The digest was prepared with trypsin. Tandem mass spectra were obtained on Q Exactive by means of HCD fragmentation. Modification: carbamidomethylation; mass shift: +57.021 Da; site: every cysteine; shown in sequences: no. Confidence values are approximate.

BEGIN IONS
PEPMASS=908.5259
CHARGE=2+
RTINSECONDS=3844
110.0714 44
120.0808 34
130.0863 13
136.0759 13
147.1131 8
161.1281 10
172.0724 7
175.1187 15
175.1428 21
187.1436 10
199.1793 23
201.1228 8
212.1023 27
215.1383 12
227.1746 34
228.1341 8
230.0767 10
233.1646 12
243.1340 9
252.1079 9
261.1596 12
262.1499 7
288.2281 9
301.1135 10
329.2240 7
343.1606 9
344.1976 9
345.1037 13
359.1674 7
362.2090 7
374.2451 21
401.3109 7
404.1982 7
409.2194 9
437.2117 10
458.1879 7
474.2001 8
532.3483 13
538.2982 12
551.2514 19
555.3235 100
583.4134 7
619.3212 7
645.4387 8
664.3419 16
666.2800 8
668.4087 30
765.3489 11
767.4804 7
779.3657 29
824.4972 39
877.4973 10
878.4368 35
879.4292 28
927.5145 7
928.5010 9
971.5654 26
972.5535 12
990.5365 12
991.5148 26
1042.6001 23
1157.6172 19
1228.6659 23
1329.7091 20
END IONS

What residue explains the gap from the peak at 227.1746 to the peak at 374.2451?
Difference 147.0705, in line with phenylalanine (F) (residue mass 147.0684).

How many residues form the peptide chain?
Peptide length = 17 residues.

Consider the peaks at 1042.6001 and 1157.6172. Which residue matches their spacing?
A gap of 115.0171 fits aspartate (D), residue mass 115.0269.

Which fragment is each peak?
{"175.1187": "y(1)", "262.1499": "y(2)", "555.3235": "y(5)", "668.4087": "y(6)", "767.4804": "y(7)", "824.4972": "y(8)", "971.5654": "y(9)", "1042.6001": "y(10)", "1157.6172": "y(11)", "1228.6659": "y(12)", "1329.7091": "y(13)", "227.1746": "b(2)", "374.2451": "b(3)", "538.2982": "y(5)-17", "199.1793": "a(2)", "187.1436": "internal LT-28", "215.1383": "internal LT", "233.1646": "internal IF-28", "261.1596": "internal IF", "344.1976": "internal FLT-18", "362.2090": "internal FLT", "120.0808": "Imm-F"}

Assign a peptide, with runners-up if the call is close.
IIFLTADAFGVLPPVSR, probability 99%

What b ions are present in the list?
b2 and b3.